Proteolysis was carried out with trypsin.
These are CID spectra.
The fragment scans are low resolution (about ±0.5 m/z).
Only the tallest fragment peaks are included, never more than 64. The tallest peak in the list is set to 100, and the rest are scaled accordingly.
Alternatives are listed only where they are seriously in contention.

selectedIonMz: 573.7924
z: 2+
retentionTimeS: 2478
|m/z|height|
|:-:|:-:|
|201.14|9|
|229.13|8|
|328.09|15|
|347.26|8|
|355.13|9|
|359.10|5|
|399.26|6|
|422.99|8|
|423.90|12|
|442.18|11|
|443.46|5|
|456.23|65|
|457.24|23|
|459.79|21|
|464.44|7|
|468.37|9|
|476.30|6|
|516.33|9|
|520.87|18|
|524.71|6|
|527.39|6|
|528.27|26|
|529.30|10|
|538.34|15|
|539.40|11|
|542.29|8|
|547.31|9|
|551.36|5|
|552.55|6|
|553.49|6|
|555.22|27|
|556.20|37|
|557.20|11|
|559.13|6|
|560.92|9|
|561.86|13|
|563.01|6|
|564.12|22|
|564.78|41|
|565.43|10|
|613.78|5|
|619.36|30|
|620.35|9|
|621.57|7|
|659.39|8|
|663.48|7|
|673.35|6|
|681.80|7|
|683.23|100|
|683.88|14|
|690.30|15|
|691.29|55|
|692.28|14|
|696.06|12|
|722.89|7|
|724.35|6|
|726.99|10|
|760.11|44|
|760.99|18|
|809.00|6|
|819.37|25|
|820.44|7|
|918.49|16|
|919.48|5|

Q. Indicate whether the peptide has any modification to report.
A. Nope.

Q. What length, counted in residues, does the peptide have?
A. 10 residues long.

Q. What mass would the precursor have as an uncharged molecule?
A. Applying (m/z − 1.00728) × 2 yields 1145.570 Da.

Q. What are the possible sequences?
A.
  DIVEAYPSPR (0.99)

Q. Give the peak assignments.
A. y4+ at 456.23, b6+ at 691.29, parent-H2O++ at 564.78, y5+ at 619.36, b5+ at 528.27, y7+ at 819.37, b4+ at 457.24, y8++ at 459.79, y8+ at 918.49, y6+ at 690.30, b3+ at 328.09, b6+ 13C at 692.28, b5+ 13C at 529.30, y5+ 13C at 620.35, y9++ at 516.33, a2+ at 201.14, b2+ at 229.13, y7+ 13C at 820.44, y8+ 13C at 919.48, y3+ at 359.10